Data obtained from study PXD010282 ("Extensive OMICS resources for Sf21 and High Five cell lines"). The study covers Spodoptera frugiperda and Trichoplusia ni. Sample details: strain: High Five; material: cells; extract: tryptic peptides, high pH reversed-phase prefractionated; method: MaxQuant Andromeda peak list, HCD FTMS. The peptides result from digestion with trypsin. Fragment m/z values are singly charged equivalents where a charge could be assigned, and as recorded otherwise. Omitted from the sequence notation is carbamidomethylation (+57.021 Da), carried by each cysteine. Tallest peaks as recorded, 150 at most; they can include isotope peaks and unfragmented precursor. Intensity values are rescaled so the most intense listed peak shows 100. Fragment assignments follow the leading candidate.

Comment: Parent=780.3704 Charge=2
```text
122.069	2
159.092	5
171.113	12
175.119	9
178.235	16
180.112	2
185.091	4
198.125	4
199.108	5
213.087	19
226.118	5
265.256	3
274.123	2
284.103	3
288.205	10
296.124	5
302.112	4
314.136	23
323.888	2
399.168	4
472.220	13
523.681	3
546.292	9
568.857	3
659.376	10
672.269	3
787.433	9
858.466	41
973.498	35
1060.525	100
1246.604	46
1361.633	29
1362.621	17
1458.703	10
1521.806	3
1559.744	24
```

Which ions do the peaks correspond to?
175.119 -> y1 +R; 288.205 -> y2 +L; 546.292 -> y4 +EE; 659.376 -> y5 +L; 787.433 -> y6 +Q; 858.466 -> y7 +A; 973.498 -> y8 +D; 1060.525 -> y9 +S; 1246.604 -> y10 +W; 1361.633 -> y11 +D; 1458.703 -> y12 +P; 199.108 -> b2 +TP; 314.136 -> b3 +D; 296.124 -> b3-H2O; 171.113 -> a2; 1559.744 -> precursor; 185.091 -> int. PD-CO; 213.087 -> int. PD; 302.112 -> int. DW; 399.168 -> int. PDW; 672.269 -> int. PDWSDA; 159.092 -> imm. W

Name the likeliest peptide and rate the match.
1) TPDWSDAQLEELR (very high, 99%)